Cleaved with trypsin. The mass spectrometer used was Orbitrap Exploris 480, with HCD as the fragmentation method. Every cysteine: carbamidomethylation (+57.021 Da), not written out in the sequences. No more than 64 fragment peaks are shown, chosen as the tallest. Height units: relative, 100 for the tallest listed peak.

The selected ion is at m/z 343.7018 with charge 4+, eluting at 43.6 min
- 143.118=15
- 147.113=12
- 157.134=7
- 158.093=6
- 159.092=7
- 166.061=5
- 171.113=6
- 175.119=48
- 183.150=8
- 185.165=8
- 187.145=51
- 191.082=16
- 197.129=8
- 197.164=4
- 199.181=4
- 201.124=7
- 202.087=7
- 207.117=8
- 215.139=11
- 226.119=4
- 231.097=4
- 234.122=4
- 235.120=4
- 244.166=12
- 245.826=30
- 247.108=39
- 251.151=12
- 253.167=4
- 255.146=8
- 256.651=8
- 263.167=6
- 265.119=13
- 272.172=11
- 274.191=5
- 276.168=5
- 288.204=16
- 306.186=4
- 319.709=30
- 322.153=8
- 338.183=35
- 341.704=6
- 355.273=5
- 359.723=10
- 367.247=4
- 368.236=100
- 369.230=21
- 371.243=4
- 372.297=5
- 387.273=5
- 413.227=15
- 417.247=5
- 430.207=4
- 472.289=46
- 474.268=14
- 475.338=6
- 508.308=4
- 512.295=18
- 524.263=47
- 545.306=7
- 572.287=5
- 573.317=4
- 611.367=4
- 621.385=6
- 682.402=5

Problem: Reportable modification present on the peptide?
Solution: No, none.

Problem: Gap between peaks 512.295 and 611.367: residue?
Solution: That is a gap of 99.072, so it matches valine (V) (residue mass 99.068).

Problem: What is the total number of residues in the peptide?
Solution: It has 12 residues.

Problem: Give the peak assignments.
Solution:
- 175.119: y1 +R
- 276.168: y2 +T
- 413.227: y3 +H
- 207.117: y3^2+
- 512.295: y4 +V
- 256.651: y4^2+
- 611.367: y5 +V
- 306.186: y5^2+
- 682.402: y6 +A
- 341.704: y6^2+
- 251.151: b2 +LH
- 158.093: y1-NH3

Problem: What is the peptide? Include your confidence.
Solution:
1. LHPQTLAVVHTR (confidence 0.99)